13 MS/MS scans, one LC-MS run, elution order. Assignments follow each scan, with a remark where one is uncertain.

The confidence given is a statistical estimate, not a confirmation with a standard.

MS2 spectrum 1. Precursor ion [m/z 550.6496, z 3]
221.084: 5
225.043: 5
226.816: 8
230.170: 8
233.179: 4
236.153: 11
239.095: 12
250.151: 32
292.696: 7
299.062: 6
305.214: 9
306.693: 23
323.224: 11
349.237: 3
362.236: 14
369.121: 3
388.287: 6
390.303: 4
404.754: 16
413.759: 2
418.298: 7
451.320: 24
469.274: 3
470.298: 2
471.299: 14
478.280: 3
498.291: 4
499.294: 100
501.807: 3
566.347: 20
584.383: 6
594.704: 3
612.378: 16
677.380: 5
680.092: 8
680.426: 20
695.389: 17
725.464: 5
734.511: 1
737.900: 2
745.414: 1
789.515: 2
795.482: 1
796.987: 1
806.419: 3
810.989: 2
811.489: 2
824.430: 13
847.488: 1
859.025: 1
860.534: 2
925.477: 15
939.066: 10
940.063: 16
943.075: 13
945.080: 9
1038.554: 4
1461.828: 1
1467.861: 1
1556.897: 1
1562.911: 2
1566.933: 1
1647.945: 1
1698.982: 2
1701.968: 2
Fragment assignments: 451.320 y1 +K(+304.21) | 566.347 y2 +D | 695.389 y3 +E | 824.430 y4 +E | 925.477 y5 +T | 1038.554 y6 +L | 362.236 b1 +(+304.21)-G | 499.294 b2 +H | 250.151 b2^2+ | 612.378 b3 +I | 306.693 b3^2+ | 725.464 b4 +L | 413.759 b5^2+ +T | 478.280 b6^2+ +E | 677.380 y3-18 | 806.419 y4-18 | 404.754 b5-18^2+ | 469.274 b6-18^2+ | 471.299 a2 | 584.383 a3 | 305.214 tag ion
Candidate sequences: {"(+304.21)-GHILTEEDK(+304.21)": 0.99}
Explained intensity: 61% | Precursor neutral mass: 1648.927 Da

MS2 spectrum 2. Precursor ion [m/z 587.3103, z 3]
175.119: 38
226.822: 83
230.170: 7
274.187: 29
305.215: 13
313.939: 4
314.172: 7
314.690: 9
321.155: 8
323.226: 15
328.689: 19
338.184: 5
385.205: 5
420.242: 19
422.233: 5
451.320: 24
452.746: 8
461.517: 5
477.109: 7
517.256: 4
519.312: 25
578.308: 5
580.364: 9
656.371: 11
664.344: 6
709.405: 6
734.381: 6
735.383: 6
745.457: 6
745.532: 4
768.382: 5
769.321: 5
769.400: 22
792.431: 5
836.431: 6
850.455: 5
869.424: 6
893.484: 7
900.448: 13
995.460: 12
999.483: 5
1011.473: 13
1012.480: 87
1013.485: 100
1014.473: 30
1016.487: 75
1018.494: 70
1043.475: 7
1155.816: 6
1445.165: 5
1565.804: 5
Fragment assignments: 451.320 y1 +K(+304.21) | 580.364 y2 +E | 709.405 y3 +E | 420.242 b1 +(+304.21)-D | 519.312 b2 +V | 656.371 b3 +H | 328.689 b3^2+ | 452.746 b5^2+ +FT | 517.256 b6-18^2+ | 305.215 tag ion
Candidate sequences: {"(+304.21)-DVHFTM(+15.99)EEK(+304.21)": 0.90}
Explained intensity: 16% | Precursor neutral mass: 1758.909 Da

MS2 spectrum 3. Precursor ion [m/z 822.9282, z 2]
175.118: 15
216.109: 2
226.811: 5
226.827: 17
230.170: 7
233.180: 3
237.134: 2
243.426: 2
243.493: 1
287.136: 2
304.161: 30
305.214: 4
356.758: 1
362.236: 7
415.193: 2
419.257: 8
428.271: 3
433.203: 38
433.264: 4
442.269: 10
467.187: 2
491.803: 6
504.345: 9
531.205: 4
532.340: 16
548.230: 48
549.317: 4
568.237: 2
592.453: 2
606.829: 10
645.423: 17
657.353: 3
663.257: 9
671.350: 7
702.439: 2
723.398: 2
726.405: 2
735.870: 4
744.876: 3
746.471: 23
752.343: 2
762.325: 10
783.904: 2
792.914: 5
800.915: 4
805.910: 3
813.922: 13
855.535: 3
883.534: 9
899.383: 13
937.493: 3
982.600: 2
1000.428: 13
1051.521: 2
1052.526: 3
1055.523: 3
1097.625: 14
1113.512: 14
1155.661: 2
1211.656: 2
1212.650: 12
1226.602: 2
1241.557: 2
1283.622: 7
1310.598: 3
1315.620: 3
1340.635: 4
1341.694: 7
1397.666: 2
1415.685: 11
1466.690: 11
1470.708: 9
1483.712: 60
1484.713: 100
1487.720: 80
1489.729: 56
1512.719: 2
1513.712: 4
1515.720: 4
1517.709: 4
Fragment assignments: 175.118 y1 +R | 304.161 y2 +E | 433.203 y3 +E | 548.230 y4 +D | 663.257 y5 +D | 762.325 y6 +V | 899.383 y7 +H | 1000.428 y8 +T | 1113.512 y9 +L | 1226.602 y10 +I | 1283.622 y11 +G | 362.236 b1 +(+304.21)-G | 419.257 b2 +G | 532.340 b3 +I | 645.423 b4 +L | 746.471 b5 +T | 883.534 b6 +H | 442.269 b6^2+ | 982.600 b7 +V | 491.803 b7^2+ | 1097.625 b8 +D | 549.317 b8^2+ | 1212.650 b9 +D | 606.829 b9^2+ | 1341.694 b10 +E | 671.350 b10^2+ | 735.870 b11^2+ +E | 287.136 y2-17 | 415.193 y3-18 | 531.205 y4-17 | 433.264 b6-18^2+ | 504.345 a3 | 855.535 a6 | 813.922 parent-18^2+ | 237.134 internal HV | 467.187 internal HVDD | 305.214 tag ion
Candidate sequences: {"(+304.21)-GGILTHVDDEER": 0.99}
Explained intensity: 47% | Precursor neutral mass: 1643.842 Da

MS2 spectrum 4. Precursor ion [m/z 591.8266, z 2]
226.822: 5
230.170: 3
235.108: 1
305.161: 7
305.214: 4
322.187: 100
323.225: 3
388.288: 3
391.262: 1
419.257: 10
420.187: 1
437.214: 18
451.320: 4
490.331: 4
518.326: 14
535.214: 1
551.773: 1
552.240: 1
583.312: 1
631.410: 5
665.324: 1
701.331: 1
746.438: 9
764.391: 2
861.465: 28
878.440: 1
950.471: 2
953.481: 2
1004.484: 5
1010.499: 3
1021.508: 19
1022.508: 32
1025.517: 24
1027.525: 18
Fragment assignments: 322.187 y2 +FR | 437.214 y3 +D | 552.240 y4 +D | 665.324 y5 +I | 764.391 y6 +V | 419.257 b1 +(+304.21)-N | 518.326 b2 +V | 631.410 b3 +I | 746.438 b4 +D | 861.465 b5 +D | 305.161 y2-17 | 420.187 y3-17 | 535.214 y4-17 | 391.262 a1 | 490.331 a2 | 583.312 parent-17^2+ | 305.214 tag ion
Candidate sequences: {"(+304.21)-NVIDDFR": 0.50, "(+304.21)-NVLDDFR": 0.50}
The I/L forms fit the peaks equally well.
Precursor neutral mass: 1181.639 Da

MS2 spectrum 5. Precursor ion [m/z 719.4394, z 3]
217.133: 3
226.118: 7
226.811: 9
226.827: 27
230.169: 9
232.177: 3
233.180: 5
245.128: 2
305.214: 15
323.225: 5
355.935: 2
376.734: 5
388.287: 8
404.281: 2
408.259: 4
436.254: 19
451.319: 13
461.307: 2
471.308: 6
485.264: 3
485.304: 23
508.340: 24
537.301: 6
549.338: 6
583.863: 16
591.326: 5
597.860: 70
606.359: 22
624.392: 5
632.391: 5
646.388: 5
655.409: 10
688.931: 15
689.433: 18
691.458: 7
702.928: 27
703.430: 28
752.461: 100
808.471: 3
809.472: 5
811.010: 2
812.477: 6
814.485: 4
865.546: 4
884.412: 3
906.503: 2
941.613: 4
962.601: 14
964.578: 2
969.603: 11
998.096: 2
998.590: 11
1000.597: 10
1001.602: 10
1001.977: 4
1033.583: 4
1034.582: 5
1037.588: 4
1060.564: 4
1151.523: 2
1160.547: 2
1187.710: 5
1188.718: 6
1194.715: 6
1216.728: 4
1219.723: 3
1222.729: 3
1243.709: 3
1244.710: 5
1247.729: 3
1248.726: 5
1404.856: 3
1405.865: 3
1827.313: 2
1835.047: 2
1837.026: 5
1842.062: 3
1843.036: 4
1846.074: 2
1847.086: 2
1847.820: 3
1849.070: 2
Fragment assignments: 451.319 y1 +K(+304.21) | 508.340 y2 +G | 655.409 y3 +F | 752.461 y4 +P | 376.734 y4^2+ | 865.546 y5 +I | 962.601 y6 +P | 1187.710 y8 +PQ | 436.254 b1 +(+304.21)-M | 537.301 b2 +T | 969.603 b3 +K(+304.21) | 485.304 b3^2+ | 1194.715 b5 +PQ | 597.860 b5^2+ | 646.388 b6^2+ +P | 1404.856 b7 +I | 702.928 b7^2+ | 408.259 a1 | 941.613 a3 | 217.133 internal PF-28 | 226.118 internal PQ | 245.128 internal PF | 305.214 tag ion | 703.430 b7^2+ isotope | 1188.718 y8 isotope | 1405.865 b7 isotope
Candidate sequences: {"(+304.21)-MTK(+304.21)PQPIPFGK(+304.21)": 0.99}
Explained intensity: 57% | Precursor neutral mass: 2155.296 Da

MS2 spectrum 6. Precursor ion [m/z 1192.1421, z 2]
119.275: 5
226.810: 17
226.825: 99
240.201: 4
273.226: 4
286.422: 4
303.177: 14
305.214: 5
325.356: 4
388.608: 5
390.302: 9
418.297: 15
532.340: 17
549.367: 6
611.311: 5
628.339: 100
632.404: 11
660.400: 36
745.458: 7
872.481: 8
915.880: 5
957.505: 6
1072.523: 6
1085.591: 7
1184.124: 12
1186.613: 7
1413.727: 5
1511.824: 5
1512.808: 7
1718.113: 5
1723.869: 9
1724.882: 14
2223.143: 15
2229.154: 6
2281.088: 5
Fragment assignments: 303.177 y2 +QR | 628.339 y5 +PVE | 1072.523 y9 | 1723.869 y15 | 418.297 b1 +(+304.21)-L | 532.340 b2 +N | 660.400 b3 +Q | 872.481 b5 +PD | 1085.591 b7 +VN | 611.311 y5-17 | 390.302 a1 | 632.404 a3 | 305.214 tag ion | 1724.882 y15 isotope
Candidate sequences: {"(+304.21)-LNQPDVNILTVEDPVEQR": 0.90}
Explained intensity: 52% | Precursor neutral mass: 2382.270 Da

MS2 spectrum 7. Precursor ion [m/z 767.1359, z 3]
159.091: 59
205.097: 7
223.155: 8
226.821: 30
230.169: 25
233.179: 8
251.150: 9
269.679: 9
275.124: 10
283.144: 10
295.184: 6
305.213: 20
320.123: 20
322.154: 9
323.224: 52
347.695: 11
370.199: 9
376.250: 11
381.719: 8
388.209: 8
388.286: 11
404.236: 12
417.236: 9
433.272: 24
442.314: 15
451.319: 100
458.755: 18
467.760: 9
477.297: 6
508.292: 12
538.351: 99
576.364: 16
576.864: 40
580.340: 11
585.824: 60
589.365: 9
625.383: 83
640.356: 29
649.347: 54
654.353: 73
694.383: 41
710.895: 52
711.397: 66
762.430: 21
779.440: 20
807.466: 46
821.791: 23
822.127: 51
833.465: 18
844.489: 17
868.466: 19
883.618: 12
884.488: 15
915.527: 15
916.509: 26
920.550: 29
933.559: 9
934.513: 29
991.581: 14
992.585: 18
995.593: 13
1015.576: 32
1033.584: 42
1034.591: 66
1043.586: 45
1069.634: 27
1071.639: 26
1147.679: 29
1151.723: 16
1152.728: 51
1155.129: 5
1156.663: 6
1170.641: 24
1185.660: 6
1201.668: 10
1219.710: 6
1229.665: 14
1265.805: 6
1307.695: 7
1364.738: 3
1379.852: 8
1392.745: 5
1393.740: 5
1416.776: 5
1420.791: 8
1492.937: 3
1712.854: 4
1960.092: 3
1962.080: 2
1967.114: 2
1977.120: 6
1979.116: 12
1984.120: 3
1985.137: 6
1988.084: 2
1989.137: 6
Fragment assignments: 451.319 y1 +K(+304.21) | 883.618 y2 +K(+304.21) | 442.314 y2^2+ | 1152.728 y5 +PGD | 576.864 y5^2+ | 1265.805 y6 +L | 1379.852 y7 +N | 1492.937 y8 +L | 433.272 b1 +(+304.21)-Q | 580.340 b2 +F | 694.383 b3 +N | 807.466 b4 +L | 920.550 b5 +L | 1034.591 b6 +N | 1147.679 b7 +L | 1416.776 b10 +PGD | 305.213 tag ion
Candidate sequences: {"(+304.21)-QFNLLNLPGDK(+304.21)K(+304.21)": 0.99}
Explained intensity: 24% | Precursor neutral mass: 2298.386 Da

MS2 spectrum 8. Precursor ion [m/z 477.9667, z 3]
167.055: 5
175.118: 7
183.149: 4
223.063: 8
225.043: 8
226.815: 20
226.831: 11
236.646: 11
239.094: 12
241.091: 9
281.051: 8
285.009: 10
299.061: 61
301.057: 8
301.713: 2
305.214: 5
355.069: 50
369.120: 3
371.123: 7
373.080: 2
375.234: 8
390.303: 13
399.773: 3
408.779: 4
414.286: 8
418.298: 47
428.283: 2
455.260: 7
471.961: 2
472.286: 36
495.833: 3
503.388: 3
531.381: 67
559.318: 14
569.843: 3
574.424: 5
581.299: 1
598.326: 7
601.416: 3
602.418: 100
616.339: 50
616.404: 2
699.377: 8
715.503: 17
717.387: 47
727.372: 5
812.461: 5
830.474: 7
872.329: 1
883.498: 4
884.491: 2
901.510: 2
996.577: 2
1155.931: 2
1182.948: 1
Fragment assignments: 175.118 y1 +R | 375.234 y3 +LS | 472.286 y4 +P | 236.646 y4^2+ | 559.318 y5 +S | 616.339 y6 +G | 717.387 y7 +T | 830.474 y8 +L | 901.510 y9 +A | 418.298 b1 +(+304.21)-I | 531.381 b2 +L | 602.418 b3 +A | 715.503 b4 +L | 455.260 y4-17 | 598.326 y6-18 | 699.377 y7-18 | 812.461 y8-18 | 883.498 y9-18 | 996.577 y10-18 | 390.303 a1 | 503.388 a2 | 574.424 a3 | 471.961 parent-18^3+ | 305.214 tag ion
Candidate sequences: {"(+304.21)-ILALTGSPLSR": 0.99}
Explained intensity: 64% | Precursor neutral mass: 1430.878 Da

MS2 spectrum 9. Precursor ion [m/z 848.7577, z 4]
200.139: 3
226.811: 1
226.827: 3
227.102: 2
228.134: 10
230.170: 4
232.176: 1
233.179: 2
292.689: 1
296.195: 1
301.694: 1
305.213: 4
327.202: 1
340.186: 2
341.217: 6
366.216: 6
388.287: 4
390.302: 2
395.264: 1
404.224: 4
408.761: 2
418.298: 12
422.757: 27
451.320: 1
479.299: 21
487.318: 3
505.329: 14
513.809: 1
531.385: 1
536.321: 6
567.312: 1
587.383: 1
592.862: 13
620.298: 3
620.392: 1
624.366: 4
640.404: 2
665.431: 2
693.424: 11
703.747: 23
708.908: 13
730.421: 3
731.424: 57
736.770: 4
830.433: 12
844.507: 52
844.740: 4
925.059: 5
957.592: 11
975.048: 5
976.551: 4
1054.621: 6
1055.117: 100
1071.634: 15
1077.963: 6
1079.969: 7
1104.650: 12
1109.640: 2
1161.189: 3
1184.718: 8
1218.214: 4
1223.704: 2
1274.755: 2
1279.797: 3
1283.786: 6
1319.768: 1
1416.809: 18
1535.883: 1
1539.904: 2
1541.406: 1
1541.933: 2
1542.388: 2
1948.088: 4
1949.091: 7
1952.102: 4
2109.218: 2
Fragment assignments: 404.224 y3 +TQR | 620.298 y5 +SE | 830.433 y7 +PI | 1319.768 y9 +GK(+304.21) | 1416.809 y10 +P | 708.908 y10^2+ | 925.059 y11^2+ +K(+304.21) | 2109.218 y13 +PY | 1055.117 y13^2+ | 703.747 y13^3+ | 1104.650 y14^2+ +V | 736.770 y14^3+ | 1161.189 y15^2+ +L | 1218.214 y16^2+ +N | 1274.755 y17^2+ +L | 418.298 b1 +(+304.21)-I | 505.329 b2 +S | 731.424 b4 +PE | 844.507 b5 +I | 957.592 b6 +L | 1071.634 b7 +N | 1184.718 b8 +L | 1283.786 b9 +V | 487.318 b2-18 | 390.302 a1 | 200.139 internal LN-28 | 227.102 internal PE | 228.134 internal LN | 327.202 internal NLV | 340.186 internal PEI | 341.217 internal ILN | 567.312 internal PEILN | 587.383 internal K(+304.21)PG | 693.424 internal PYK(+304.21) | 1279.797 internal PYK(+304.21)PGK(+304.21) | 305.213 tag ion
Candidate sequences: {"(+304.21)-ISPEILNLVPYK(+304.21)PGK(+304.21)PISETQR": 0.99}
Explained intensity: 72% | Precursor neutral mass: 3391.002 Da

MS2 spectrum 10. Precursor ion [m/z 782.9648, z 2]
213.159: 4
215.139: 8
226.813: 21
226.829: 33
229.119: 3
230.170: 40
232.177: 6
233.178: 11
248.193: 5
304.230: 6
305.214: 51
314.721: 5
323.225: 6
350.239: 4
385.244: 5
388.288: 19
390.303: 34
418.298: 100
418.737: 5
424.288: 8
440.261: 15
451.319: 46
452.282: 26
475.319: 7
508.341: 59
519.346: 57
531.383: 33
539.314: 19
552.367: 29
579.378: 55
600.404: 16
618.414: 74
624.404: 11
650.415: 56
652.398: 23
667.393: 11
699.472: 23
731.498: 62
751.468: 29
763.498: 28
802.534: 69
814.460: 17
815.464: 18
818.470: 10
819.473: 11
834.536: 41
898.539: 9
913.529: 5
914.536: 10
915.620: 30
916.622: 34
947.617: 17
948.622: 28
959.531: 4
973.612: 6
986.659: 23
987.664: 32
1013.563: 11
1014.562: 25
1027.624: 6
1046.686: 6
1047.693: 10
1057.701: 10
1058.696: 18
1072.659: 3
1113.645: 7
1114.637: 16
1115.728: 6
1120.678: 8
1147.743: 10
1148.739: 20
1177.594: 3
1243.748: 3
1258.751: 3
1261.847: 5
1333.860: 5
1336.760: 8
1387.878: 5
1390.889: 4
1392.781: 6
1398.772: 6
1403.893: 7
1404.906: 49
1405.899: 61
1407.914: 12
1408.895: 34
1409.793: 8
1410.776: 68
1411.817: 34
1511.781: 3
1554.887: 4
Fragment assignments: 451.319 y1 +K(+304.21) | 552.367 y2 +T | 667.393 y3 +D | 814.460 y4 +F | 913.529 y5 +V | 1113.645 y7 +SL | 452.282 b1 +(+304.21)-F | 539.314 b2 +S | 652.398 b3 +L | 751.468 b4 +V | 898.539 b5 +F | 1013.563 b6 +D | 424.288 a1 | 624.404 a3 | 305.214 tag ion
Candidate sequences: {"(+304.21)-FSLVFDTK(+304.21)": 0.90}
Explained intensity: 16% | Precursor neutral mass: 1563.915 Da
Probable co-eluting peptide: (+304.21)-LTVIALAAGK(+304.21) [z=2] - 508.341 y2 | 519.346 b2 | 579.378 y3 | 618.414 b3 | 650.415 y4 | 731.498 b4 | 763.498 y5 | 802.534 b5 | 834.536 y6 | 915.620 b6 | 947.617 y7 | 986.659 b7 | 1046.686 y8 | 1147.743 y9

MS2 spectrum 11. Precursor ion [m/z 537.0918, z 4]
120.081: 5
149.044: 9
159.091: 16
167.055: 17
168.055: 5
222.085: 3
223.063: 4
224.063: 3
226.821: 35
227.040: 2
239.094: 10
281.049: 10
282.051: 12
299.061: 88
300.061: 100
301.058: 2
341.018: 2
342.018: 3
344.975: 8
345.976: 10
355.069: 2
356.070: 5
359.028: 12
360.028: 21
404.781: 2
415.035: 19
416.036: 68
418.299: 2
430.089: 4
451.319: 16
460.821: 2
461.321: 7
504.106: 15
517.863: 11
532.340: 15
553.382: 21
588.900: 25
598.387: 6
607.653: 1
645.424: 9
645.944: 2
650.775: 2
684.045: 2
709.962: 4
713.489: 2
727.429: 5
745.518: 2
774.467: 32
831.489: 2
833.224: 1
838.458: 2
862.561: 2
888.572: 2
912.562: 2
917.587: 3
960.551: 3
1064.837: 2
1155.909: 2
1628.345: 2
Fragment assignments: 451.319 y1 +K(+304.21) | 598.387 y2 +F | 727.429 y3 +E | 404.781 b2^2+ +(+304.21)-K(+304.21)A | 461.321 b3^2+ +L | 517.863 b4^2+ +L | 553.382 b5^2+ +A | 588.900 b6^2+ +A | 709.962 b8^2+ +LE | 838.458 y4-18 | 120.081 immonium F
Candidate sequences: {"(+304.21)-K(+304.21)ALLAALEEFK(+304.21)": 0.99}
Explained intensity: 15% | Precursor neutral mass: 2144.338 Da

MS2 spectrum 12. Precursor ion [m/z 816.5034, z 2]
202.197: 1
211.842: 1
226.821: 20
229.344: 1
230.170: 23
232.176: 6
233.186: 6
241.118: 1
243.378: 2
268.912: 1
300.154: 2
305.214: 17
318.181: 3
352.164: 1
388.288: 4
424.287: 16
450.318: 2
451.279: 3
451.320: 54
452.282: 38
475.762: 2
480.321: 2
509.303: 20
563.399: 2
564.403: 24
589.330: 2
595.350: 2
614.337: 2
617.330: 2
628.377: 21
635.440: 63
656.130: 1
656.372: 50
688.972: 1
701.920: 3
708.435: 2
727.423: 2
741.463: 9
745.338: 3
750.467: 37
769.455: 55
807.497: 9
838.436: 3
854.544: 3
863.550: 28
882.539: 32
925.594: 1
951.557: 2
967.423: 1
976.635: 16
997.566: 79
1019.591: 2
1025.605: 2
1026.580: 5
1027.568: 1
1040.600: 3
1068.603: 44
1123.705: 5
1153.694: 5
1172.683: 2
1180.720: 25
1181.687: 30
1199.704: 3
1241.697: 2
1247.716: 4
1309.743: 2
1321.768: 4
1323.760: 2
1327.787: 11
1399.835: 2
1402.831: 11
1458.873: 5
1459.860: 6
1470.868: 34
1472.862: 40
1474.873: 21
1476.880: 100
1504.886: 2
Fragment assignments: 451.320 y1 +K(+304.21) | 564.403 y2 +L | 635.440 y3 +A | 750.467 y4 +D | 863.550 y5 +L | 976.635 y6 +L | 1123.705 y7 +F | 1180.720 y8 +G | 452.282 b1 +(+304.21)-F | 509.303 b2 +G | 656.372 b3 +F | 769.455 b4 +L | 882.539 b5 +L | 997.566 b6 +D | 1068.603 b7 +A | 1181.687 b8 +L | 424.287 a1 | 628.377 a3 | 741.463 a4 | 854.544 a5 | 1153.694 a8 | 807.497 parent-18^2+ | 300.154 internal LDA | 318.181 internal GFL | 305.214 tag ion
Candidate sequences: {"(+304.21)-FGFLLDALK(+304.21)": 0.99}
Explained intensity: 65% | Precursor neutral mass: 1630.992 Da

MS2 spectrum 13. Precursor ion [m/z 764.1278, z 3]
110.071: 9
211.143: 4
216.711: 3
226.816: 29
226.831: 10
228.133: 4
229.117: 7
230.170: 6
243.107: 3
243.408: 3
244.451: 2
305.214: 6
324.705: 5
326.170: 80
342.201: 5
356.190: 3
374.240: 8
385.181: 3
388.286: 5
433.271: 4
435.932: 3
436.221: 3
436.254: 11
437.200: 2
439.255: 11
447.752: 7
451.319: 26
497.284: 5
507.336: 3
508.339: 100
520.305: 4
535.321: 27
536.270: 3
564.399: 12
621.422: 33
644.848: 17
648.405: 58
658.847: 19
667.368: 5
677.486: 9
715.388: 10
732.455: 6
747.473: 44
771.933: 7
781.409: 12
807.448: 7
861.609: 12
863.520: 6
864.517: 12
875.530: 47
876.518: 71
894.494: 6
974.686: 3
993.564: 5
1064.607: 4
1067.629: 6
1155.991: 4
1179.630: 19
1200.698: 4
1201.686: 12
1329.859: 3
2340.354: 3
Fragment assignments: 451.319 y1 +K(+304.21) | 564.399 y2 +L | 677.486 y3 +L | 861.609 y5 +LA | 974.686 y6 +L | 433.271 b1 +(+304.21)-Q | 520.305 b2 +S | 667.368 b3 +F | 781.409 b4 +N | 894.494 b5 +I | 993.564 b6 +V | 1064.607 b7 +A | 1179.630 b8 +D | 658.847 b9^2+ +H | 715.388 b10^2+ +L | 771.933 b11^2+ +L | 807.448 b12^2+ +A | 110.071 immonium H | 305.214 tag ion
Candidate sequences: {"(+304.21)-QSFNIVADHLLALLK(+304.21)": 0.99}
Explained intensity: 21% | Precursor neutral mass: 2289.362 Da
Probable co-eluting peptide: (+304.21)-MVIVQPLDLLNQIGK(+304.21)FDAK(+304.21) [z=4] - 535.321 b2 | 648.405 b3 | 747.473 b4 | 875.530 b5 | 1200.698 b8

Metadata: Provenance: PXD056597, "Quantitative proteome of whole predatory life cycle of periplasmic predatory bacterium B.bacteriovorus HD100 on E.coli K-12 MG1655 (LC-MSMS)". Taxonomy: Bdellovibrio bacteriovorus HD100. Recorded for this sample: strain: HD100 and K-12 MG1655; material: cell pellet; genotype: wild type; medium: Ca/HEPES buffer. Cleavage enzyme: trypsin. The instrument used was Orbitrap Fusion Lumos.